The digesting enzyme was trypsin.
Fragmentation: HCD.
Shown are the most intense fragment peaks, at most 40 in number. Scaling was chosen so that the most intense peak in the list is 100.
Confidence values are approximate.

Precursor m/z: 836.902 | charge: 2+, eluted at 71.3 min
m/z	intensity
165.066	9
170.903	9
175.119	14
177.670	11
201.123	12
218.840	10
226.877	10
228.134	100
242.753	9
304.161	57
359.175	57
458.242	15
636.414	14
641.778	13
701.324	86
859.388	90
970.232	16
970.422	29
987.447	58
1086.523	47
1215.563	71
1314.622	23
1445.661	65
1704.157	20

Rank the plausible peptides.
VQMVEVQGTPANDER (prob. 0.99)

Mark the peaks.
mz,ion
228.13,b2
859.39,y8
701.32,y6
1215.56,y11
1445.66,y13
987.45,y9
359.18,b3
304.16,y2
1086.52,y10
970.42,y9-17
1314.62,y12
458.24,b4
175.12,y1

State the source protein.
Flagellar hook-associated protein 1 (B9G79_15675, A0A1Z3NBQ2, Bdellovibrio bacteriovorus), residues 187 to 201.

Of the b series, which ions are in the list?
b2, b3 and b4.

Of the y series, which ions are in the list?
y1, y2, y6, y8, y9, y10, y11, y12 and y13.